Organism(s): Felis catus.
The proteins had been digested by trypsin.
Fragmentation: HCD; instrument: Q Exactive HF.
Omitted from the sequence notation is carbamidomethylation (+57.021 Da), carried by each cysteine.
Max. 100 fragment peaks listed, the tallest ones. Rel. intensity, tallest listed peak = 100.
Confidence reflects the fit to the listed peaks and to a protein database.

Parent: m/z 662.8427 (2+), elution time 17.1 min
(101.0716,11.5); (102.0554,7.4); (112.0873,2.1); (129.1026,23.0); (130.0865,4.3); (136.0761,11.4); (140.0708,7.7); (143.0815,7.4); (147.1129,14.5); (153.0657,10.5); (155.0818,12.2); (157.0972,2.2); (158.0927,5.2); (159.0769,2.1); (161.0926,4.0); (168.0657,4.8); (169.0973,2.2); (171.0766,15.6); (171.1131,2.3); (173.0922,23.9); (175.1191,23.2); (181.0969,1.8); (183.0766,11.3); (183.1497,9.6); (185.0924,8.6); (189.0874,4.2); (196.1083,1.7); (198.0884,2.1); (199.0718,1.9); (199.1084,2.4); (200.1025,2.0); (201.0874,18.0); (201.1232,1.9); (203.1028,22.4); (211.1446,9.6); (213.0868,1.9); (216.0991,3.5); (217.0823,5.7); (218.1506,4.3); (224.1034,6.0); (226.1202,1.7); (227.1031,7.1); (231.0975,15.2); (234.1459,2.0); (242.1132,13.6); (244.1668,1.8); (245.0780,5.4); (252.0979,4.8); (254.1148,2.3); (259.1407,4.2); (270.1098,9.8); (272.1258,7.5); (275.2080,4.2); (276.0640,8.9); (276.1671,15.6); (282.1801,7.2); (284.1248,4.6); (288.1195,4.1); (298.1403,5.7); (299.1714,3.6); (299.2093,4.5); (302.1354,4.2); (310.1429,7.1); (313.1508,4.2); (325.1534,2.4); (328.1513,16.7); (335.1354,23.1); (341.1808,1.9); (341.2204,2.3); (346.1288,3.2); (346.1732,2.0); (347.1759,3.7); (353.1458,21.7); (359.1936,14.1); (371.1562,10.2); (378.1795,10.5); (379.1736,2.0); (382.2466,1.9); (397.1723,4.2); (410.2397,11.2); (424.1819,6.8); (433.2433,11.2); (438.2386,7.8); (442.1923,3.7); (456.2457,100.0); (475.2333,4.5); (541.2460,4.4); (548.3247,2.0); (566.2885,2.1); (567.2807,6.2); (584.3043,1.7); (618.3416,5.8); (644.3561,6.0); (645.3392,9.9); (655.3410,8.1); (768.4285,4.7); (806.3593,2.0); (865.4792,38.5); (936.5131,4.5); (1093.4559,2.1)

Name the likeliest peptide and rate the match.
1) EASTAPLAQPPDK - firm, 99%

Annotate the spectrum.
456.2457,y4
865.4792,y8
173.0922,a2
129.1026,y1-18
201.0874,b2
147.1129,y1
359.1936,y3
101.0716,Q immonium
183.0766,b2-18
410.2397,PLAQ internal
433.2433,y8^2
371.1562,b4-18
270.1098,b3-18
655.3410,y6
438.2386,y4-18
102.0554,a1
282.1801,APL internal
310.1429,PPD internal
567.2807,y5-17
768.4285,y7
936.5131,y9
130.0865,y1-17
288.1195,b3
442.1923,b5-18
566.2885,y5-18
341.1808,y3-18
584.3043,y5